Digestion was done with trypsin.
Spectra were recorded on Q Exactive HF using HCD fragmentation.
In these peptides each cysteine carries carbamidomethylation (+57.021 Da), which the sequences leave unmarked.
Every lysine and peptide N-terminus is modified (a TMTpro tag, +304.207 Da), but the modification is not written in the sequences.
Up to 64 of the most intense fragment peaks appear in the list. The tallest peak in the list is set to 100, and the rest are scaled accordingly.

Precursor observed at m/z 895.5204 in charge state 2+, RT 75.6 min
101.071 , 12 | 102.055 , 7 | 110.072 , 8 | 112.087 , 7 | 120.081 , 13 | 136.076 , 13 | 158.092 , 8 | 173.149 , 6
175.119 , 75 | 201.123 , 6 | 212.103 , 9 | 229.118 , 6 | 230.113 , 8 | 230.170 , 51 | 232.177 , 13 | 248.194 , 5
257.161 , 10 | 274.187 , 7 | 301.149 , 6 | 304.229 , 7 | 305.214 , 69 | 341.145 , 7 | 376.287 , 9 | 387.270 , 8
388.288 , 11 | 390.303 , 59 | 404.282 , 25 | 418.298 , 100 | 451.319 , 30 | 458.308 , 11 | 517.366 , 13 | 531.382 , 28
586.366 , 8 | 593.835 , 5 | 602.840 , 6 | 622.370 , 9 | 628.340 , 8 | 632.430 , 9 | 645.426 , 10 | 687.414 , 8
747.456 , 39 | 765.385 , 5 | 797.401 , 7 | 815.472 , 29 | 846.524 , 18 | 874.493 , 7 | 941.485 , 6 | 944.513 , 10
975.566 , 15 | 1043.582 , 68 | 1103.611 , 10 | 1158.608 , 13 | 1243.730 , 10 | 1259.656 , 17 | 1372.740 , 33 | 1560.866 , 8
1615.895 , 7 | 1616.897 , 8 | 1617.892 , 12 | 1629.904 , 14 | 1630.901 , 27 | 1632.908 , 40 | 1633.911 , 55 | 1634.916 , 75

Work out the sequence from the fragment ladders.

Given a precursor m/z of 895.5204 and a charge of 2+, the neutral mass equals 1789.026 Da.

y series from the C-terminal end, starting value H2O + H+ (19.018):
y1 175.119: +156.101 = R
y2 274.187: +99.068 = V
y3 387.270: +113.083 = L/I
y4 458.308: +71.038 = A
y5 586.366: +128.058 = Q
y6 687.414: +101.048 = T
y7 815.472: +128.058 = Q
y8 944.513: +129.041 = E
y9 1043.582: +99.069 = V
y10 1158.608: +115.026 = D
y11 1259.656: +101.048 = T
y12 1372.740: +113.084 = L/I
From the last y ion to the intact peptide (MH+): 417.29 = L/I with the terminal +304.21

b ions, from the N-terminus, starting at a proton (1.007):
b1 418.298: +417.291 = L/I with the terminal +304.21
b2 531.382: +113.084 = L/I
b3 632.430: +101.048 = T
b4 747.456: +115.026 = D
b5 846.524: +99.068 = V
b6 975.566: +129.042 = E

The match is ILTDVEQTQALVR (calculated mass 1789.027 Da). Telling L from I takes more than these masses.

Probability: 99%
Fragment assignments:
- 101.071: immonium Q
- 102.055: immonium E
- 112.087: immonium R-NH3
- 158.092: y1-NH3
- 175.119: y1
- 201.123: internal VE-CO
- 212.103: internal QT-H2O
- 229.118: internal VE
- 230.113: internal QT
- 257.161: y2-NH3
- 274.187: y2
- 301.149: internal TQA
- 305.214: tag ion
- 387.270: y3
- 390.303: a1
- 418.298: b1
- 458.308: y4
- 531.382: b2
- 586.366: y5
- 632.430: b3
- 687.414: y6
- 747.456: b4
- 815.472: y7
- 846.524: b5
- 944.513: y8
- 975.566: b6
- 1043.582: y9
- 1158.608: y10
- 1259.656: y11
- 1372.740: y12